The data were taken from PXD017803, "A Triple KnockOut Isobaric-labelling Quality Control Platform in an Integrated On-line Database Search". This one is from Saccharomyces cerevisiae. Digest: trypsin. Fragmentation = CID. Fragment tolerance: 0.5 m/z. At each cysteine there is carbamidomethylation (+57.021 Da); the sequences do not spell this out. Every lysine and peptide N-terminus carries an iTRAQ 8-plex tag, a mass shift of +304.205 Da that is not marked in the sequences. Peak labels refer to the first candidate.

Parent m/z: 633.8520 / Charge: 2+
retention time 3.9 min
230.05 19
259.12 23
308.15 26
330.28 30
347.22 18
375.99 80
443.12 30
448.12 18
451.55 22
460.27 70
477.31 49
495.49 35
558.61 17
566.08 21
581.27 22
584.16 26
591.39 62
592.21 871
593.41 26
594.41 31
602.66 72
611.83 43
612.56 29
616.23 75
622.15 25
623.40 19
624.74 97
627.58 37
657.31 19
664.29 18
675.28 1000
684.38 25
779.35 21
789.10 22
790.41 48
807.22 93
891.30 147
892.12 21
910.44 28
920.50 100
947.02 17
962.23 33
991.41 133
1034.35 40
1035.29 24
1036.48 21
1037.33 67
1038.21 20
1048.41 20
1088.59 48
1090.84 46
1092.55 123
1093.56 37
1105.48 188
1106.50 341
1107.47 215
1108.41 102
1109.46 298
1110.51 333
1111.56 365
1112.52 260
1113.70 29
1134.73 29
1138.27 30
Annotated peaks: 460.27 (y4); 675.28 (y6); 891.30 (y8); 375.99 (b1); 477.31 (b2); 592.21 (b3); 807.22 (b5); 920.50 (b6); 991.41 (b7); 1092.55 (b8); 259.12 (y2-NH3); 443.12 (y4-NH3); 657.31 (y6-H2O); 779.35 (a5); 624.74 (p-H2O^2); 892.12 (y8 13C); 1093.56 (b8 13C)
Likeliest peptide: ATDSQLATR
Match confidence: near certain
Alternatives: nothing close
Elemental formula: C45[13C]7H91N16[15N]O19; Calculated mass: 1265.6882 Da; Matched intensity: 47%; From protein: V-type proton ATPase subunit H (VMA13, P41807); Position in protein: 221-229; Precursor neutral mass: 1265.689 Da